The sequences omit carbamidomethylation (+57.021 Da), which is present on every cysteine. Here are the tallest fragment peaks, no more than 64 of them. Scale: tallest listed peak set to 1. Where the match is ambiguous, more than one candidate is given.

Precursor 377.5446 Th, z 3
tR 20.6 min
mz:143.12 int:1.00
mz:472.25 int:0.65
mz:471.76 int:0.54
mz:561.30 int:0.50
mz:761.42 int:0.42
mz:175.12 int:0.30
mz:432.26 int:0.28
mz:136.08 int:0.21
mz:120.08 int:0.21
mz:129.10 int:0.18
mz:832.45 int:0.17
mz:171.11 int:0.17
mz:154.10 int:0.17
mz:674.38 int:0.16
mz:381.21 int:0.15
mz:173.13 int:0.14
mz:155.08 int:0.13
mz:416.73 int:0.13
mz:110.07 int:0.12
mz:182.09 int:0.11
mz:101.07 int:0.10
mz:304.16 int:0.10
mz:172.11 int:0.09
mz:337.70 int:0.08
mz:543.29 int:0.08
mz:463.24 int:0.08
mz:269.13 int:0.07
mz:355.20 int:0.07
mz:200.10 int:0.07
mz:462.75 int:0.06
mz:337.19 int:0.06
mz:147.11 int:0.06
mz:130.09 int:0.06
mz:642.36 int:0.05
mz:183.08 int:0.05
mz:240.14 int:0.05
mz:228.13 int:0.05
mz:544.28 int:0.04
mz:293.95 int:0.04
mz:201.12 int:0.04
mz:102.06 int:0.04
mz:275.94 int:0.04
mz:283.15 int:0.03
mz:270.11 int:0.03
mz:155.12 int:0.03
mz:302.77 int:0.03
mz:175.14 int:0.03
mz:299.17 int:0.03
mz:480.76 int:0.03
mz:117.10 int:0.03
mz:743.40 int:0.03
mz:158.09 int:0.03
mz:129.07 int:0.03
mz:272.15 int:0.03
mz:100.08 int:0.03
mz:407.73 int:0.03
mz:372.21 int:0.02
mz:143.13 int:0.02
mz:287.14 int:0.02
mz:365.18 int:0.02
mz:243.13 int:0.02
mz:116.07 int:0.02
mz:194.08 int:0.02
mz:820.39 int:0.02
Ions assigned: 101.07: immonium Q | 102.06: immonium E | 143.12: a2+ | 158.09: y1-NH3+ | 171.11: b2+ | 172.11: internal-QA-CO | 173.13: internal-SI-CO | 175.12: y1+ | 200.10: internal-QA | 201.12: internal-SI | 228.13: internal-VQ | 243.13: internal-IE | 272.15: y4-H2O++ | 287.14: y2-NH3+ | 299.17: b3+ | 304.16: y2+ | 337.70: y5++ | 372.21: y6-H2O++ | 381.21: y6++ | 407.73: y7-H2O++ | 416.73: y7++ | 432.26: y3+ | 471.76: y8-H2O++ | 472.25: y8-NH3++ | 480.76: y8++ | 543.29: y4-H2O+ | 561.30: y4+ | 674.38: y5+ | 743.40: y6-H2O+ | 761.42: y6+ | 832.45: y7+
Candidate: AVQASIEKER
Estimated probability: 99%
Next best: none in contention
Monoisotopic mass: 1129.6091 Da | Precursor mass error: +2.5 ppm | Share of listed intensity explained: 71% | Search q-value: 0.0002

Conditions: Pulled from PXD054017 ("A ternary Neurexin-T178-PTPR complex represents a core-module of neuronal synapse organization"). The study's record names Mus musculus and Rattus norvegicus. Proteins were subjected to digestion with trypsin. Fragmentation was carried out by HCD.